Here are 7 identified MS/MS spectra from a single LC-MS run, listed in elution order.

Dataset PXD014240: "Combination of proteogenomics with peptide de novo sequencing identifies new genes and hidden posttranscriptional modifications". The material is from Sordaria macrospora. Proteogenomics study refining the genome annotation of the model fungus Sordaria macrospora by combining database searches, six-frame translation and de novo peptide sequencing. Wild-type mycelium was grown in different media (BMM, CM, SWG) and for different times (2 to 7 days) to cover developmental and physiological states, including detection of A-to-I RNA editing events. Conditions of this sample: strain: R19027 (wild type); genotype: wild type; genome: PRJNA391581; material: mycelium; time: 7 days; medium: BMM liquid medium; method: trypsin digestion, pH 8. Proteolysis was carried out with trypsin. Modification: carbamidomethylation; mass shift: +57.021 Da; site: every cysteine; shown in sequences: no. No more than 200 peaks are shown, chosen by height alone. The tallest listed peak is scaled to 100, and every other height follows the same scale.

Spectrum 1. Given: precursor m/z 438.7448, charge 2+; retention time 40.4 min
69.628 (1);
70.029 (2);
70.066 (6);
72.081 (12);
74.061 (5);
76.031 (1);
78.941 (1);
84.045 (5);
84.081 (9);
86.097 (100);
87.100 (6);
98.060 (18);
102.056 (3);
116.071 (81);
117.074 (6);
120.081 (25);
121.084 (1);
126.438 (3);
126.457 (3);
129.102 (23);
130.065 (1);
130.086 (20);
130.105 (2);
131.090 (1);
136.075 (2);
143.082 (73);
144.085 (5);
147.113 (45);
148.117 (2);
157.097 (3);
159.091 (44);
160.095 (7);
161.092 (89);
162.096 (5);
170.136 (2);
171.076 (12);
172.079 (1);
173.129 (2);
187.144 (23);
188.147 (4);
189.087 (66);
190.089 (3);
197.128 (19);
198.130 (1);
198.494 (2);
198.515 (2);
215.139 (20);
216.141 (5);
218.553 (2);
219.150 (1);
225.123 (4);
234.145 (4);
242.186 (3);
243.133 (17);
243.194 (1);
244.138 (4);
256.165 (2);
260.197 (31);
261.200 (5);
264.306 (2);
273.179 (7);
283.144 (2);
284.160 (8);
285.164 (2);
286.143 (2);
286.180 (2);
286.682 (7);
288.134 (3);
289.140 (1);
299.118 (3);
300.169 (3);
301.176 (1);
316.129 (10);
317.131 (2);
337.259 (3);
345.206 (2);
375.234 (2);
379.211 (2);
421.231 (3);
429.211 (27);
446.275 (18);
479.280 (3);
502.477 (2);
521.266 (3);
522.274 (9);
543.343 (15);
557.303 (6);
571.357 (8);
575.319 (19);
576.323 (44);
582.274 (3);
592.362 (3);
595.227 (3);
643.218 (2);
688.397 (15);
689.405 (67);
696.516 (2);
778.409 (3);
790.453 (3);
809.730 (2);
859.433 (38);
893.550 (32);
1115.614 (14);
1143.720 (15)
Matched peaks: y1 +K 147.113, y2 +I 260.197, y3 +W 446.275, y4 +E 575.319, y5 +L 688.397, b2 +ST 189.087, y1-H2O 129.102, y1-NH3 130.086, y2-H2O 242.186, y4-H2O 557.303, b2-H2O 171.076, b3-H2O 284.160, a2 161.092, LEW internal 429.211, imm. T 74.061, imm. E-H2O 84.045, imm. K-NH3 84.081, imm. L/I 86.097, imm. E 102.056, imm. W 159.091, imm. L/I M+1 87.100, y1-H2O M+1 130.105, y1-NH3 M+1 131.090, y1 M+1 148.117, imm. W M+1 160.095, a2 M+1 162.096, b2-H2O M+1 172.079, b2 M+1 190.089, y2 M+1 261.200, b3-H2O M+1 285.164
Putative peptide: STLEWIK (confident)

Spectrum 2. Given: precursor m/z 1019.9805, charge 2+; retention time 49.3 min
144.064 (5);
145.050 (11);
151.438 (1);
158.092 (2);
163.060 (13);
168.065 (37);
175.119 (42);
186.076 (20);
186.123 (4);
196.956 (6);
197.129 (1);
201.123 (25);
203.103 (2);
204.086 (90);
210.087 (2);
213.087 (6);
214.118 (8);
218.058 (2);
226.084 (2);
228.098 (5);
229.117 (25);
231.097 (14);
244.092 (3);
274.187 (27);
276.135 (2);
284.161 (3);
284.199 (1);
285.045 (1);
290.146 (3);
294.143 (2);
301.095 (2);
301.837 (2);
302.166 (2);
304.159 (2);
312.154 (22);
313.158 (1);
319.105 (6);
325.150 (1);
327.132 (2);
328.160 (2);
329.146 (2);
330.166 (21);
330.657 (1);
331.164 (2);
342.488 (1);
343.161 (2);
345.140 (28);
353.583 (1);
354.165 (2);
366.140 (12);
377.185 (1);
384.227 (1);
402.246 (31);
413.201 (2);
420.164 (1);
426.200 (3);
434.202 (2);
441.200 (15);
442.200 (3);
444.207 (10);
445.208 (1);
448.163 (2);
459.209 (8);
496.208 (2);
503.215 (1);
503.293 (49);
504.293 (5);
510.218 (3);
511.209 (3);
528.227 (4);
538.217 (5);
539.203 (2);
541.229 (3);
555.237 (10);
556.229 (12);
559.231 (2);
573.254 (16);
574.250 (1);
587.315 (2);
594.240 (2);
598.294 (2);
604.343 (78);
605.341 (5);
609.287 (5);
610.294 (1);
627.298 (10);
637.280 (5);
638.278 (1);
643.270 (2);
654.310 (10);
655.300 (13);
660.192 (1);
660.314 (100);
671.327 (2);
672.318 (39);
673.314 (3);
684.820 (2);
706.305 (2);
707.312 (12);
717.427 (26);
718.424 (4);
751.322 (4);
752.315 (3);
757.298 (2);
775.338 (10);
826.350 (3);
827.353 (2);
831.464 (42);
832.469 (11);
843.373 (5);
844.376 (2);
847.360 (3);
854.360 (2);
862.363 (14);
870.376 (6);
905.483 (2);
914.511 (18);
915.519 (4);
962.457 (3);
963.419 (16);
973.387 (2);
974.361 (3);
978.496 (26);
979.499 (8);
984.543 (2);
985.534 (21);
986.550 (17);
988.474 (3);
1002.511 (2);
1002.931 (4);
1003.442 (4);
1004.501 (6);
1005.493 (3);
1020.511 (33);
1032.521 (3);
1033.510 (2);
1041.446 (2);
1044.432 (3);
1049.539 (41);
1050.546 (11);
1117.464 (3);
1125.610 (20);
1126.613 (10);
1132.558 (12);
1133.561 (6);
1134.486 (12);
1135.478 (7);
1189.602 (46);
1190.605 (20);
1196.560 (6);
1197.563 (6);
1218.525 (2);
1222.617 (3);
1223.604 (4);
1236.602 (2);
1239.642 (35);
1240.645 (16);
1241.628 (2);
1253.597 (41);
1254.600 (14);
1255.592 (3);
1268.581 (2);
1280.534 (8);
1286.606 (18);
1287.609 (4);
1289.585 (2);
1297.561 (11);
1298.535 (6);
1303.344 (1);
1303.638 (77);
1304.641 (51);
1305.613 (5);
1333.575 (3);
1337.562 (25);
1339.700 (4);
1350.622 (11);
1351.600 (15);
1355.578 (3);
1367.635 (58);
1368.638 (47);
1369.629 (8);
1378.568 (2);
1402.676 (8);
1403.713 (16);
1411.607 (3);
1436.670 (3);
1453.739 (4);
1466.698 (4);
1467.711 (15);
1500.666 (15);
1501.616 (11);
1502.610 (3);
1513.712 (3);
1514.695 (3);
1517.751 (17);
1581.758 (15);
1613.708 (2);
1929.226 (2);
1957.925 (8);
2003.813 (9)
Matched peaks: y1 +R 175.119, y2 +V 274.187, y3 +Q 402.246, y4 +T 503.293, y5 +T 604.343, y6 +L 717.427, y7 +N 831.464, y8 +M[Oxidation] 978.496, y9 +A 1049.539, y10 +M[Oxidation] 1196.560, y11 +G 1253.597, y11^2 627.298, y12 +N 1367.635, y13 +V 1466.698, y17^2 962.457, b2 +DL 229.117, b3 +T 330.166, b4 +E 459.209, b5 +N 573.254, b6 +V 672.318, b8 +NG 843.373, y1-NH3 158.092, y5-NH3 587.315, y9-CH4SO 985.534, y9-NH3 1032.521, y11-CH4SO 1189.602, y12-CH4SO 1303.638, y12-NH3 1350.622, b3-H2O 312.154, b4-H2O 441.200, b5-H2O 555.237, b5-NH3 556.229, b6-H2O 654.310, b6-NH3 655.300, b8-NH3 826.350, b9-NH3 973.387, b10-NH3 1044.432, a2 201.123, a3 302.166, NV-CO internal 186.123, TT internal 203.103, TE-H2O internal 213.087, NV internal 214.118, EN-H2O internal 226.084, TE internal 231.097, EN internal 244.092, NGM[Oxidation] internal 319.105, ENV-H2O internal 325.150, TEN-H2O internal 327.132, NVN internal 328.160, ENV internal 343.161, TEN internal 345.140, TENV internal 444.207, b3-H2O M+1 313.158, b4-H2O M+1 442.200, TENV internal M+1 445.208, y4 M+1 504.293, y5 M+1 605.341, y6 M+1 718.424, b8-NH3 M+1 827.353, y7 M+1 832.469, b8 M+1 844.376, y8 M+1 979.499, y9 M+1 1050.546, y11-CH4SO M+1 1190.605, y10 M+1 1197.563, y11 M+1 1254.600, y12-CH4SO M+1 1304.641, y12 M+1 1368.638
Putative peptide: DLTENVNGM[Oxidation]AM[Oxidation]NLTTQVR (confident)

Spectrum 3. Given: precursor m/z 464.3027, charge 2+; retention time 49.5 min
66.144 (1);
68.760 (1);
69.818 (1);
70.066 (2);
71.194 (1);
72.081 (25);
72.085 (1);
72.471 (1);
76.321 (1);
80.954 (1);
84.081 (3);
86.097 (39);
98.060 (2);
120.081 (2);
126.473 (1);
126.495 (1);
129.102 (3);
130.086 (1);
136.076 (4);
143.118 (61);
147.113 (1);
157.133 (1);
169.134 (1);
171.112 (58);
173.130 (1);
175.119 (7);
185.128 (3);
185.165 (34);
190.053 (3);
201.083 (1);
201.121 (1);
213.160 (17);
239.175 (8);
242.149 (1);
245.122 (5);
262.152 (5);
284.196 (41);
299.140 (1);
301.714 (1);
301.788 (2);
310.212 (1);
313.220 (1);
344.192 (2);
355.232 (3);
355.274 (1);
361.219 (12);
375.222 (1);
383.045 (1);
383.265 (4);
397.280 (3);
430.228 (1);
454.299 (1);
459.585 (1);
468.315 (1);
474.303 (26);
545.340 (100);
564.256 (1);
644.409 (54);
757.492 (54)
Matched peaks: y1 +R 175.119, y2 +S 262.152, y3 +V 361.219, y4 +L 474.303, y5 +A 545.340, y6 +V 644.409, y7 +L 757.492, b2 +AV 171.112, b3 +L 284.196, b4 +V 383.265, b5 +A 454.299, y2-NH3 245.122, y3-NH3 344.192, a2 143.118, AL-CO internal 157.133, AL internal 185.128, VL-CO internal 185.165, VL internal 213.160, LVAL internal 397.280, imm. V 72.081, imm. L/I 86.097
Putative peptide: AVLVALVSR (confident)

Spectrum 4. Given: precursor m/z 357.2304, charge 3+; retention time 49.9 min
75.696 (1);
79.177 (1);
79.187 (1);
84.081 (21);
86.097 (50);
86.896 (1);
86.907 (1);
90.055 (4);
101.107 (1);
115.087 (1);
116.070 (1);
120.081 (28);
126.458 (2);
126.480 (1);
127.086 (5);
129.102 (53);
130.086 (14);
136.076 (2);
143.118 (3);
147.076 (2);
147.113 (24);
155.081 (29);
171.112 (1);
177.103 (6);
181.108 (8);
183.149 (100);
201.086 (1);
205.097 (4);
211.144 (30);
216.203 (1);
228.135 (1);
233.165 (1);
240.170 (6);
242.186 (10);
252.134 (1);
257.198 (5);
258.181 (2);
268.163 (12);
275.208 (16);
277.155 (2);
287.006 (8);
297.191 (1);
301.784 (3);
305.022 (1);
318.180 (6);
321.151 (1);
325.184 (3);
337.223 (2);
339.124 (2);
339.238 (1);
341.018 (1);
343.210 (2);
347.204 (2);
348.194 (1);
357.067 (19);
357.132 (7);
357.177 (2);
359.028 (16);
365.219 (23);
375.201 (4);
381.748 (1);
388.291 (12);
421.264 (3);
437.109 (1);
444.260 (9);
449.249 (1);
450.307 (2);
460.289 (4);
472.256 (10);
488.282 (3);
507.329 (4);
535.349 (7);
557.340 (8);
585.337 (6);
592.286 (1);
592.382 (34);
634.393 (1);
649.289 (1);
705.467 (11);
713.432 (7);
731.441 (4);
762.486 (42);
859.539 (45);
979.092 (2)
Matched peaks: y1 +K 147.113, y2 +K 275.208, y3 +L 388.291, y5 +GF 592.382, y6 +L 705.467, y7 +G 762.486, y7^2 381.748, y8 +P 859.539, b2 +PL 211.144, b4 +PG 365.219, y1-H2O 129.102, y1-NH3 130.086, y2-H2O 257.198, y2-NH3 258.181, b4-H2O 347.204, b5-H2O 460.289, a2 183.149, a4 337.223, PG-CO internal 127.086, GL-CO internal 143.118, PG internal 155.081, GL internal 171.112, GF-CO internal 177.103, GF internal 205.097, GLG internal 228.135, LK internal 242.186, LPG internal 268.163, LGF internal 318.180, PGLG internal 325.184, GLGF internal 375.201, PGLGF internal 472.256, PGLGFL internal 585.337, imm. K-NH3 84.081, imm. L/I 86.097, imm. K 101.107, imm. F 120.081
Putative peptide: PLPGLGFLKK (confident)

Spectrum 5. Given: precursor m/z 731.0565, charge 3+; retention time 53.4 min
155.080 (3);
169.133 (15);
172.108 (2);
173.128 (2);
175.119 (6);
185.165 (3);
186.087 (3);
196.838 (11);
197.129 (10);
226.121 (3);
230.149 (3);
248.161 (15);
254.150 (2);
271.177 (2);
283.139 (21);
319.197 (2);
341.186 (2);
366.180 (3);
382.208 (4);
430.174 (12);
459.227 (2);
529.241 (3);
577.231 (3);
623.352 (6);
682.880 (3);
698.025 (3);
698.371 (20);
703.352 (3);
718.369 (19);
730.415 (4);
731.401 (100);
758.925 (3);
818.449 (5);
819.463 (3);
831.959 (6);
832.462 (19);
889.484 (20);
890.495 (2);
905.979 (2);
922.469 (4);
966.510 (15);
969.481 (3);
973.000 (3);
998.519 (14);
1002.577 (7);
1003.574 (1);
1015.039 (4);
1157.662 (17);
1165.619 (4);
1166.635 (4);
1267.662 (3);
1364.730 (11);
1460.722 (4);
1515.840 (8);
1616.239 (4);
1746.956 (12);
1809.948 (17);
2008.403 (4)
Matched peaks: y2 +TK 248.161, y3 +A 319.197, y7 718.369, y11 1157.662, y15 1515.840, y16^2 +F 831.959, y17 +M[Oxidation] 1809.948, b2 +VP 197.129, b3 +G 254.150, b4 +Q 382.208, b5 +M[Oxidation] 529.241, y2-H2O 230.149, a2 169.133, PGQ internal 283.139, PGQM[Oxidation] internal 430.174
Putative peptide: VPGQM[Oxidation]FSGTLGLLRPSSQATK (probable)

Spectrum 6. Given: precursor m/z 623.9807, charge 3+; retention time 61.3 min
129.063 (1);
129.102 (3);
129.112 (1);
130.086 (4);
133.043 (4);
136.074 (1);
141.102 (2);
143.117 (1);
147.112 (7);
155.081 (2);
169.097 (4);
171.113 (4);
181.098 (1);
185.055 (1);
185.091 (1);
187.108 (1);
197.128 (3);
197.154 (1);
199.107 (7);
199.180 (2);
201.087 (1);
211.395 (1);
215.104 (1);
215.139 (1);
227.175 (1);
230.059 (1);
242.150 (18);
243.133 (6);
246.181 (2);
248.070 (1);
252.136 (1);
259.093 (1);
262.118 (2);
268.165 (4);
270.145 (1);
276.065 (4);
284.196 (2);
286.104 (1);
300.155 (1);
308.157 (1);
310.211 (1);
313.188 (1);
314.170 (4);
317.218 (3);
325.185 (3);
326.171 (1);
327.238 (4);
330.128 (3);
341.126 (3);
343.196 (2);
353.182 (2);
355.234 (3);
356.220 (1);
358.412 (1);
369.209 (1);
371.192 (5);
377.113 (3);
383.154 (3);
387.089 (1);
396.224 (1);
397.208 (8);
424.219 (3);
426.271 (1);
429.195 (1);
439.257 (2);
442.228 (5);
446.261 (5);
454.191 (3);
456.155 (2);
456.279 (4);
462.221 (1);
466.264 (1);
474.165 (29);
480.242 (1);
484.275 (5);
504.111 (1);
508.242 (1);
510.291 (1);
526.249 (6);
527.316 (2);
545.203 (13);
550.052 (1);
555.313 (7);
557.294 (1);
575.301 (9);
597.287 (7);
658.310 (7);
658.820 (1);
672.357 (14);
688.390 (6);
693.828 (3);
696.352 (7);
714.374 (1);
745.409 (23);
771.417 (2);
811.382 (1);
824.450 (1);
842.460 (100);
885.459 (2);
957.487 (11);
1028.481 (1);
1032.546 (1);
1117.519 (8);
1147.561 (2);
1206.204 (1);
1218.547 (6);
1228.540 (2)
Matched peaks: y1 +K 147.112, y2 +V 246.181, y3 +A 317.218, y4 +E 446.261, y5 +E 575.301, y6 +L 688.390, y7 +G 745.409, y8 +P 842.460, y9 +D 957.487, y10 +C 1117.519, y12^2 +PT 658.310, y13^2 +A 693.828, b2 +AG 129.063, b3 +L 242.150, b4 +L 355.234, b5 +E 484.275, b6 +A 555.313, y1-H2O 129.102, y1-NH3 130.086, y5-H2O 557.294, y8-H2O 824.450, b5-H2O 466.264, a4 327.238, a5 456.279, a6 527.316, AP-CO internal 141.102, GL-CO internal 143.117, PG internal 155.081, AP internal 169.097, GL internal 171.113, PT-H2O internal 181.098, PT internal 199.107, LL-CO internal 199.180, EA internal 201.087, LE-CO internal 215.139, LL internal 227.175, LE internal 243.133, CD-CO internal 248.070, APT-H2O internal 252.136, EE internal 259.093, PGL internal 268.165, APT internal 270.145, CD internal 276.065, GLL internal 284.196, GLE internal 300.155, LEA internal 314.170, EEA internal 330.128, LLE internal 356.220, TCD internal 377.113, PGLE internal 397.208, GLEE internal 429.195, PTCD internal 474.165, PGLEE internal 526.249, PGLEEA internal 597.287, imm. C(cam) 133.043
Putative peptide: AGLLEAPTCDPGLEEAVK (confident)

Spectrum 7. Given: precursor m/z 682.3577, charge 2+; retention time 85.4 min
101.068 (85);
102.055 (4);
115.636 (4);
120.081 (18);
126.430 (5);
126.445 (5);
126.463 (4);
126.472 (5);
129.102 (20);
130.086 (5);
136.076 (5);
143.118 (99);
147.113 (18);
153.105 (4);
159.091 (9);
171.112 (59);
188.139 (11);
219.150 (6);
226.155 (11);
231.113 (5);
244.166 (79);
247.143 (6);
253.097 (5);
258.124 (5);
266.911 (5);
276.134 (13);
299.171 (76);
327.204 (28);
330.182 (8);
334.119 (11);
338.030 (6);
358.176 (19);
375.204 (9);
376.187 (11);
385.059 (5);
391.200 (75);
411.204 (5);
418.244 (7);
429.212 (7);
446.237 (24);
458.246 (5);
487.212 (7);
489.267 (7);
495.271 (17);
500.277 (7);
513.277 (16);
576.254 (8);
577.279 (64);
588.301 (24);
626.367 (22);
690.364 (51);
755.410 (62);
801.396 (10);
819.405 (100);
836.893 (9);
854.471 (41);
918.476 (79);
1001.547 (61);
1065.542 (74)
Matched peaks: y1 +K 147.113, y2 +P 244.166, y3 +M[Oxidation] 391.200, y4 +W 577.279, y5 +L 690.364, y6 +E 819.405, y7 +V 918.476, y8 +F 1065.542, b2 +GL 171.112, b3 +Q 299.171, b4 +F 446.237, y1-H2O 129.102, y1-NH3 130.086, y2-H2O 226.155, y3-CH4SO 327.204, y4-CH4SO 513.277, y5-CH4SO 626.367, y6-CH4SO 755.410, y6-H2O 801.396, y7-CH4SO 854.471, y8-CH4SO 1001.547, y9-H2O^2 588.301, b4-NH3 429.212, a2 143.118, a4 418.244, FV-CO internal 219.150, FV internal 247.143, QF internal 276.134, WM[Oxidation] internal 334.119, FVE-H2O internal 358.176, QFV internal 375.204, FVE internal 376.187, FVEL internal 489.267, imm. E 102.055, imm. F 120.081, imm. W 159.091
Putative peptide: GLQFVELWM[Oxidation]PK (confident)